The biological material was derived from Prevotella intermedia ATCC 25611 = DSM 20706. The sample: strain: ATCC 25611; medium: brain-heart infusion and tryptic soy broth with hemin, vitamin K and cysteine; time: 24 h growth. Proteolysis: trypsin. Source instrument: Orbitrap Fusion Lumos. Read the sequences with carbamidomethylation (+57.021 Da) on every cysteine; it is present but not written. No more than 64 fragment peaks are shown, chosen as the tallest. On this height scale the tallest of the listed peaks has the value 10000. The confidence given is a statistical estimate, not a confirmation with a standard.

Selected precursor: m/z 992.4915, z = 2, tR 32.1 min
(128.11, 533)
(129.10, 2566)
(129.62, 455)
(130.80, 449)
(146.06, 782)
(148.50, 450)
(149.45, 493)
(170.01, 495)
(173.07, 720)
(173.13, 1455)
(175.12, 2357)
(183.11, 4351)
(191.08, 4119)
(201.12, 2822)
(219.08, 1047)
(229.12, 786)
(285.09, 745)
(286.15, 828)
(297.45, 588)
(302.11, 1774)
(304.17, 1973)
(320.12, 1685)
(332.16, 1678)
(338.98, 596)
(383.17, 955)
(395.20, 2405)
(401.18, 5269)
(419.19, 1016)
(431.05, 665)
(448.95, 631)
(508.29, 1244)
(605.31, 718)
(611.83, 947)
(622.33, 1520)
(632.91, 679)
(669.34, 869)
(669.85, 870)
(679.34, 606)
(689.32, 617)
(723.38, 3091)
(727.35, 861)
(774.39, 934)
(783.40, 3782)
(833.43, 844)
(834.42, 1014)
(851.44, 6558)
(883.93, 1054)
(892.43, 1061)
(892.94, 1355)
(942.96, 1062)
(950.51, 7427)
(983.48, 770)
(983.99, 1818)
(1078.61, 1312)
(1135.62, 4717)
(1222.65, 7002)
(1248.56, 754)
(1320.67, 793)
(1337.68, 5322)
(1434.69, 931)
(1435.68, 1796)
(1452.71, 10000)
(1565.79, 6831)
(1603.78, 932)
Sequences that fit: {"VTW[+31.9898]IDDSGKVQTNLGYR": "90%"}
Mods: dioxidation on W3 | Chemical formula: C86H134N24O30 | Mass error: -0.7 ppm | Intensity explained: 81% | Order taken from the database: G15-Y16
Peak assignments:
y13	1452.71
y8	950.51
y11	1222.65
y14	1565.79
y7	851.44
y12	1337.68
b3-H2O	401.18
y10	1135.62
b2-H2O	183.11
y14++	783.40
y6	723.38
b2	201.12
y3	395.20
y1	175.12
internal-W[+31.9898]I-CO	304.17
y13-NH3	1435.68
internal-TW[+31.9898]-H2O	302.11
internal-TW[+31.9898]	320.12
internal-W[+31.9898]I	332.16
y5	622.33
a2	173.13
y15++ 13C	892.94
y9	1078.61
y4	508.29
y16++	942.96
y15++	892.43
y15-NH3++	883.93
b3	419.19
y7-NH3	834.42
y11++	611.83
y14-H2O++	774.39
y13-H2O	1434.69
y12++ 13C	669.85
y12++	669.34
y7-H2O	833.43
internal-ID	229.12
p-H2O++	983.48
y5-NH3	605.31